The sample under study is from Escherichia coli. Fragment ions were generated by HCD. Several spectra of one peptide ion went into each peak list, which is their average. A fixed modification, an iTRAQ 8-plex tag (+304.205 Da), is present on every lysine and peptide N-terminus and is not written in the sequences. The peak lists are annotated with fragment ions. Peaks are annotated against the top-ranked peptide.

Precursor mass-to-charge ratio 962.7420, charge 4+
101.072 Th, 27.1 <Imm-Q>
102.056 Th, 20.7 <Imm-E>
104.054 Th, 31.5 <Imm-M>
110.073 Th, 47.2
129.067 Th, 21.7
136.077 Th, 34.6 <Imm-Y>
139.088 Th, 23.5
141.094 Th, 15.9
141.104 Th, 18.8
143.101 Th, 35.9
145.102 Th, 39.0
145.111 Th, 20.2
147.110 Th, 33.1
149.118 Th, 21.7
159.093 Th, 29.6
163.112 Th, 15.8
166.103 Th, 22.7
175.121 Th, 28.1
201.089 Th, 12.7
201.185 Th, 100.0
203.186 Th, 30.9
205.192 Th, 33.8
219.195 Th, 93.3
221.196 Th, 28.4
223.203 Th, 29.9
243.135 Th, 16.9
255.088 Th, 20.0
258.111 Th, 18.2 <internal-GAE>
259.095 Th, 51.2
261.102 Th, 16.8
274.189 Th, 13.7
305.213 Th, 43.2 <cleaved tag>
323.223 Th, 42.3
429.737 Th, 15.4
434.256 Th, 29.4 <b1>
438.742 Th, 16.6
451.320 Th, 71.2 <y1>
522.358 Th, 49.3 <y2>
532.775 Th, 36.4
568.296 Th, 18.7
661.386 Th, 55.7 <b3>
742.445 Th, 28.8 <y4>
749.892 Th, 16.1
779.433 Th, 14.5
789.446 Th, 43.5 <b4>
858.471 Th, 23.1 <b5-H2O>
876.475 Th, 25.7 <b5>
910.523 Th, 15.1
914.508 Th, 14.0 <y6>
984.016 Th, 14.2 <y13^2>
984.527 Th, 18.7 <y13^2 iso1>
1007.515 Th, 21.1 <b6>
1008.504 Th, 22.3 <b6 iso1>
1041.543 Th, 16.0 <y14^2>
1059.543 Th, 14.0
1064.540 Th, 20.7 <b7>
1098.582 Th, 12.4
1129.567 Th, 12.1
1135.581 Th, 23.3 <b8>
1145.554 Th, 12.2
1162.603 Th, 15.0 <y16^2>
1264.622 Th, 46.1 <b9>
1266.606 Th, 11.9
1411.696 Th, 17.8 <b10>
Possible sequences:
  EQVQSMGAEFLELDFKEEAGSGDGYAK (prob. 99%)
Chemical formula: C148[13C]21H263N40[15N]3O56S
Explained intensity: 41%
Stretches of unproven order: Q2-V3, E12-L13, F15-S21, G22-D23, G24-Y25